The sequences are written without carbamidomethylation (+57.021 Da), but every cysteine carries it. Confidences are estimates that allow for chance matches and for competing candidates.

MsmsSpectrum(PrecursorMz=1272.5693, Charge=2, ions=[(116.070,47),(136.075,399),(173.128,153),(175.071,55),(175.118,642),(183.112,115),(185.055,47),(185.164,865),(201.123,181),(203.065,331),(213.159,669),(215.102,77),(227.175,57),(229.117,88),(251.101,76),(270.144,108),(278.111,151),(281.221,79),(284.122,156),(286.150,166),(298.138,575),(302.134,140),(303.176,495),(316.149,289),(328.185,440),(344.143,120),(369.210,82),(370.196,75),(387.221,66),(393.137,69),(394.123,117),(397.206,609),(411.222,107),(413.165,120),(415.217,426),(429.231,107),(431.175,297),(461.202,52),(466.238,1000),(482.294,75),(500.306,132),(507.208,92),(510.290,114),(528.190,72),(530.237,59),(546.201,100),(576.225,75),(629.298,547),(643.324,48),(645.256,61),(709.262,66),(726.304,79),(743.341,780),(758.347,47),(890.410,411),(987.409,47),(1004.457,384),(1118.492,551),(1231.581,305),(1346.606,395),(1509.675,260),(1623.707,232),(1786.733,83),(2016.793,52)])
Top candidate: LVDSIDDYNYDLNNFNYYQR - 99%
Modifications: none
Matched intensity: 88%
Bond coverage: 17 of 19
Source protein: MPN domain-containing protein (DASC09_045020, A0AAV5QRZ9)
Protein positions: 258-277
Order taken from the database: L1-V2, I5-D6
Assigned peaks: 175.118 = y(1) | 303.176 = y(2) | 466.238 = y(3) | 629.298 = y(4) | 743.341 = y(5) | 890.410 = y(6) | 1004.457 = y(7) | 1118.492 = y(8) | 1231.581 = y(9) | 1346.606 = y(10) | 1509.675 = y(11) | 1623.707 = y(12) | 213.159 = b(2) | 328.185 = b(3) | 415.217 = b(4) | 643.324 = b(6) | 758.347 = b(7) | 286.150 = y(2)-17 | 397.206 = b(4)-18 | 510.290 = b(5)-18 | 185.164 = a(2) | 387.221 = a(4) | 173.128 = internal SI-28 | 175.071 = internal DS-28 | 183.112 = internal SI-18 | 185.055 = internal DS-18 | 201.123 = internal SI | 203.065 = internal DS | 215.102 = internal VD | 229.117 = internal ID | 278.111 = internal YN | 284.122 = internal VDS-18 | 298.138 = internal DSI-18 | 302.134 = internal VDS | 316.149 = internal DSI | 344.143 = internal IDD | 393.137 = internal DYN | 394.123 = internal DDY | 431.175 = internal DSID | 507.208 = internal IDDY | 136.075 = immonium Y

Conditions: Enzymatic digestion was performed using trypsin. Note that the instrument was Q Exactive. The software merged each recognised isotope cluster into one peak at charge 1.